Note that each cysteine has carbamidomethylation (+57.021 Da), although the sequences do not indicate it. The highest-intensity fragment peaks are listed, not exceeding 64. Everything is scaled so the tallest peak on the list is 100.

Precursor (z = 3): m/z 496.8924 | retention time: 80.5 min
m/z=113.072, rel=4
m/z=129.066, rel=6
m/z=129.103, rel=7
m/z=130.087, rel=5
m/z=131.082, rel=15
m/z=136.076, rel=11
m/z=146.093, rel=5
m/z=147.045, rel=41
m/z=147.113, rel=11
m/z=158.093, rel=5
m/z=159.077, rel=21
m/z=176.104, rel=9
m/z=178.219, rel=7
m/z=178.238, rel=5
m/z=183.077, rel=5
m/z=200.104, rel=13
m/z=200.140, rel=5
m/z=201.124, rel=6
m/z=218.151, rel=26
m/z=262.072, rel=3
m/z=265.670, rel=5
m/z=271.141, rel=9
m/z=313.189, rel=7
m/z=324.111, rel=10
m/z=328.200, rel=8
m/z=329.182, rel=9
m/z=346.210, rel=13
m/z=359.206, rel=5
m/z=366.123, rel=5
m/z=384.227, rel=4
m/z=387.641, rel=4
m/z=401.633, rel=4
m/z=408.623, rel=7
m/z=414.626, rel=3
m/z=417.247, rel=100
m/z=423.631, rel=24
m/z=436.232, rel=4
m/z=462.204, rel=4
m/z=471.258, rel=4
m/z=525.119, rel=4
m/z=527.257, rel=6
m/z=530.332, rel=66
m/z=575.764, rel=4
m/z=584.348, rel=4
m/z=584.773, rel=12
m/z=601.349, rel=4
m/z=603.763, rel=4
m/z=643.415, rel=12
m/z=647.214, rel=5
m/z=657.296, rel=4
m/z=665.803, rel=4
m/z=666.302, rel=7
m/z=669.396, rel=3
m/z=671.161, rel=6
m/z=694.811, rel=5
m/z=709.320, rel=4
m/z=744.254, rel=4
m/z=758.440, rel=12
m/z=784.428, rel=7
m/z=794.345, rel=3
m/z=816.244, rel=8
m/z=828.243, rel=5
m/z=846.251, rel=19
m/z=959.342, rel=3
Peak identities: y1 +K at 147.113, y2 +A at 218.151, y3 +Q at 346.210, y4 +A at 417.247, y5 +L at 530.332, y5 2+ at 265.670, y6 +L at 643.415, y7 +D at 758.440, y11 2+ at 665.803, y12 2+ +S at 709.320, b2 +AS at 159.077, b7 at 846.251, b8 +L at 959.342, y1-H2O at 129.103, y1-NH3 at 130.087, y2-H2O at 200.140, y2-NH3 at 201.124, y3-H2O at 328.200, y3-NH3 at 329.182, b7-H2O at 828.243, a2 at 131.082, int AQ at 200.104, int AQA at 271.141, int LAQ at 313.189, int LAQA at 384.227, int D[Cation:Fe]LQD at 525.119, immonium Y at 136.076, y11 2+ M+1 at 666.302
Candidate: ASYDLQDLLAQAK and an iron(III) ion in place of three protons (+52.911 Da), position not fixed by the fragments
Confidence in the match: fairly high
Also possible: none in contention

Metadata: Digestion: trypsin. Fragmentation by HCD; spectra measured on Orbitrap Fusion Lumos.